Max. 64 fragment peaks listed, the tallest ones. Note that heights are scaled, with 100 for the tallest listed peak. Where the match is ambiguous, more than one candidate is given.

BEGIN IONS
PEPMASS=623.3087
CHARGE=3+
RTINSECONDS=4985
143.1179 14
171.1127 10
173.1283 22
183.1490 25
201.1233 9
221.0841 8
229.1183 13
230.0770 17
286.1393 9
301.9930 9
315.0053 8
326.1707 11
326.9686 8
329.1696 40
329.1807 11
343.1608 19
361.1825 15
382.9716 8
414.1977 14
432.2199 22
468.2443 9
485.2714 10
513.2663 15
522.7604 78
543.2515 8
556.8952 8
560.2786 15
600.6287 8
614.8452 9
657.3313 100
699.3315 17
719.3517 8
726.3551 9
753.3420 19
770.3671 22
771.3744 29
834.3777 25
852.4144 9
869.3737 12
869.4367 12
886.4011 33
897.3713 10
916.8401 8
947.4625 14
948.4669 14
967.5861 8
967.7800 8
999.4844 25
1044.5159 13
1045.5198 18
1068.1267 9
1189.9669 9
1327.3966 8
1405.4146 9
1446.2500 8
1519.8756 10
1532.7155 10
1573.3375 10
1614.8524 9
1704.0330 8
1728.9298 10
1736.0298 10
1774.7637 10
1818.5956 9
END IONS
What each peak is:
m/z 361.18: y3
m/z 432.22: y4
m/z 560.28: y5
m/z 657.33: y6
m/z 329.17: y6^2
m/z 771.37: y7
m/z 886.40: y8
m/z 999.48: y9
m/z 171.11: b2
m/z 286.14: b3
m/z 513.27: b5
m/z 699.33: b7
m/z 770.37: b8
m/z 869.44: b9
m/z 543.25: y5-NH3
m/z 869.37: y8-NH3
m/z 726.36: y14-NH3^2
m/z 753.34: b8-NH3
m/z 852.41: b9-NH3
m/z 143.12: a2
m/z 485.27: a5
m/z 201.12: internal LD-CO
m/z 229.12: internal LD
m/z 230.08: internal DN
m/z 343.16: internal DNL
m/z 414.20: internal ADNL
Assignment: VADNLADAVLDNPQAGER (confidence 0.99)
Calculated mass: 1866.9072 Da; Mass error: -1.5 ppm; Share of listed intensity explained: 52%; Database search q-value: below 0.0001; Source protein: MI domain-containing protein (CHLRE_09g415800v5, A0A2K3DG12); Measured neutral mass: 1866.904 Da; Order not shown by the fragments: V1-A2, N4-L5, A6-D7, G16-R18

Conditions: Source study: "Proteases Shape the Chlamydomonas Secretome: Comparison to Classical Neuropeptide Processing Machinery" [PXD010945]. The biological material was derived from Chlamydomonas reinhardtii. The sample was digested using trypsin. Instrument | Orbitrap Fusion.